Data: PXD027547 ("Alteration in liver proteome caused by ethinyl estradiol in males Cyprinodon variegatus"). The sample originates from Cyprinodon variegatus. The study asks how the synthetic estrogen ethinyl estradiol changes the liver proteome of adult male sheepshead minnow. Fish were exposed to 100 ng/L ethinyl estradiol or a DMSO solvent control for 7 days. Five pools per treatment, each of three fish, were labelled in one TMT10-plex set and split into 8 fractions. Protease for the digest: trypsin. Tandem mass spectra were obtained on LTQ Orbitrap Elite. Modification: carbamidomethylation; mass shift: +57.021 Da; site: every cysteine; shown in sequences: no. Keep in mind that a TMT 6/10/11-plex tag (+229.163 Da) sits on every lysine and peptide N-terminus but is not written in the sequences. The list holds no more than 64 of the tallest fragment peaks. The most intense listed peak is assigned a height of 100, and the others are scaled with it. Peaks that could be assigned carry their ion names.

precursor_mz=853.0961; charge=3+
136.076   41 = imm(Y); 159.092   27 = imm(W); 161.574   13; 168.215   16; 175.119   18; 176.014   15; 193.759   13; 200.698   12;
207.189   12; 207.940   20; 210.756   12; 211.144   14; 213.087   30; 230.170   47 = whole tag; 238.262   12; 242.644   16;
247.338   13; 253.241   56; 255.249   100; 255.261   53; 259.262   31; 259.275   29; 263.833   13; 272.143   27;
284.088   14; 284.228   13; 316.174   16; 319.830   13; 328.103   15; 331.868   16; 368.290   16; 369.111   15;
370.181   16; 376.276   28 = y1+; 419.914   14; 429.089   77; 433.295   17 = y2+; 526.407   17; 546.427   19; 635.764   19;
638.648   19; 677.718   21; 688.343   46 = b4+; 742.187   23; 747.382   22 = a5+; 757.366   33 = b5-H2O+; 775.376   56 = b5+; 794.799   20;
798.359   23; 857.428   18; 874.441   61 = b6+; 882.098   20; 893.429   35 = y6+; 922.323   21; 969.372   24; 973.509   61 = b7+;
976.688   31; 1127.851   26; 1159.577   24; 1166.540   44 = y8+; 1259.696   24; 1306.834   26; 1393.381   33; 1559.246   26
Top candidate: ENNTSVVYGVVSWGDQCGK
P(correct): 0.90
Monoisotopic mass: 2556.2684 Da
Precursor mass error: -0.8 ppm
Share of listed intensity explained: 30%
Cleavages seen: 8 of 18
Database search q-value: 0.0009
Protein match: trypsin (A0A3Q2EB49)
Taxon: Cyprinodon variegatus
Precursor neutral mass: 2556.266 Da
Stretches of unproven order: E1-T4, Y8-V11, S12-W13, G14-C17